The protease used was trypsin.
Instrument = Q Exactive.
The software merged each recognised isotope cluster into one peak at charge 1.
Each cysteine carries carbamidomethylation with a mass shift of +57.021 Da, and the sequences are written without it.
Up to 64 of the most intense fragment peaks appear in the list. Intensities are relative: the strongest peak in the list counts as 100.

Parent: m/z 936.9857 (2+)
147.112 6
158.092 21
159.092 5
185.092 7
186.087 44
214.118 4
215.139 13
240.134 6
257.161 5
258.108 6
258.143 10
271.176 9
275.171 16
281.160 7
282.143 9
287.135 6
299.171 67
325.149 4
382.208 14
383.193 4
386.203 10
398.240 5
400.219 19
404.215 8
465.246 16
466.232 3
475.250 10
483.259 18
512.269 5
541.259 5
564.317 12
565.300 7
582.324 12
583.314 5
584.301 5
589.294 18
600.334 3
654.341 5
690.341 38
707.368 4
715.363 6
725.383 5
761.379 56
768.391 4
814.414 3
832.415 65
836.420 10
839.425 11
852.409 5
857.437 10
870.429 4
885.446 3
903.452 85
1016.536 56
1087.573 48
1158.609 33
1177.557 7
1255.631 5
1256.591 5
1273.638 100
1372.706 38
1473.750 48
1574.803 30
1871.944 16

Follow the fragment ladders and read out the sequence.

The precursor ion (m/z 936.9857, charge 2+) has a neutral mass of 1871.957 Da.

y ions read from the C-terminal end; the starting point is water plus a proton (19.018):
y1 147.112: +128.094 = K
y2 275.171: +128.059 = Q
y3 404.215: +129.044 = E
y4 475.250: +71.035 = A
y5 589.294: +114.044 = N
y6 690.341: +101.047 = T
y7 761.379: +71.038 = A
y8 832.415: +71.036 = A
y9 903.452: +71.037 = A
y10 1016.536: +113.084 = L/I
y11 1087.573: +71.037 = A
y12 1158.609: +71.036 = A
y13 1273.638: +115.029 = D
y14 1372.706: +99.068 = V
y15 1473.750: +101.044 = T
y16 1574.803: +101.053 = T
Spacing between the final y ion and MH+: 298.16 = a gap, left open

b ions in order from the N-terminus, measured from a proton (1.007):
b2 186.087: +185.080 = perhaps A + N, or G + Q (order unknown)
b3 299.171: +113.084 = L/I
b4 400.219: +101.048 = T
b6 600.334: +200.115 = perhaps L/I + S, or T + V (order unknown)
b7 715.363: +115.029 = D
b9 857.437: +142.074 = possibly A + A

These singly charged ions give only part of the sequence: <gap 185.080>LTTVDAALAAATNAEQK. Mass does not tell L from I, so L stands for either.

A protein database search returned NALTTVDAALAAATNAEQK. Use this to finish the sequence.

NA weighs 185.080, for the gap of 185.080.
Total: 1871.959 Da calculated, 1871.957 Da from the precursor.

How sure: 99%
Fragment ions:
y1 147.112
a2 158.092
b2 186.087
int(AAA) 214.118
int(LT) 215.139
y2-H2O 257.161
int(EQ) 258.108
y2-NH3 258.143
a3 271.176
y2 275.171
b3-H2O 281.160
b3-NH3 282.143
int(ATN) 287.135
b3 299.171
b4-H2O 382.208
b4-NH3 383.193
y3-H2O 386.203
b4 400.219
y3 404.215
y4 475.250
b5-H2O 483.259
b6-H2O 582.324
y5 589.294
b6 600.334
y6 690.341
b7 715.363
y7 761.379
b8-H2O 768.391
y8 832.415
b9-H2O 839.425
b9 857.437
y9-H2O 885.446
y9 903.452
y10 1016.536
y11 1087.573
y12 1158.609
y13-H2O 1255.631
y13 1273.638
y14 1372.706
y15 1473.750
y16 1574.803